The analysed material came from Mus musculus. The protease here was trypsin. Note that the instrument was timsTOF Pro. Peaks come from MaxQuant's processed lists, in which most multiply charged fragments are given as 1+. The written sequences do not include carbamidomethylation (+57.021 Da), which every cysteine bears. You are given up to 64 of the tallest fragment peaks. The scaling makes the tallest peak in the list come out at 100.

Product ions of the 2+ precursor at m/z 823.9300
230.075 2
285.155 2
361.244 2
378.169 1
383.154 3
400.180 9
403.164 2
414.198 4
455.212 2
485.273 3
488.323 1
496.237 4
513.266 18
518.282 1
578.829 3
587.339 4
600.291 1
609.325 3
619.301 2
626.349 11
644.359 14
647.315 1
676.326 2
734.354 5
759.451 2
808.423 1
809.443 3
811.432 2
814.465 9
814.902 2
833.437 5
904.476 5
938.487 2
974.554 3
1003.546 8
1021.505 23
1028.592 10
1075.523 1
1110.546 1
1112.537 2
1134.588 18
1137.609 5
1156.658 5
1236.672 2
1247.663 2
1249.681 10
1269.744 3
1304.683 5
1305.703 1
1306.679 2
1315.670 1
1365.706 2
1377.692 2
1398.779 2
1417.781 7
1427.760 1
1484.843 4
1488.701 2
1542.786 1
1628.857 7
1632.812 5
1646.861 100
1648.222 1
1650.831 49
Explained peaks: 518.28 is y4, 647.32 is y5 +E, 734.35 is y6 +S, 1021.51 is y8 +K(+72.02)S, 1134.59 is y9 +I, 1247.66 is y10 +I, 1304.68 is y11 +G, 1417.78 is y12 +L, 230.08 is b2 +DN, 400.18 is b4 +LG, 513.27 is b5 +I, 626.35 is b6 +I, 383.15 is b4-NH3, 496.24 is b5-NH3, 609.33 is b6-NH3, 809.44 is b7-NH3, 1112.54 is b10-NH3, 485.27 is a5, 285.16 is NLG internal
Rank 1: DNLGIIK(+72.02)SSEEIEK
Probability correct: 75%
Alternative assignments: something else (confidence 25%)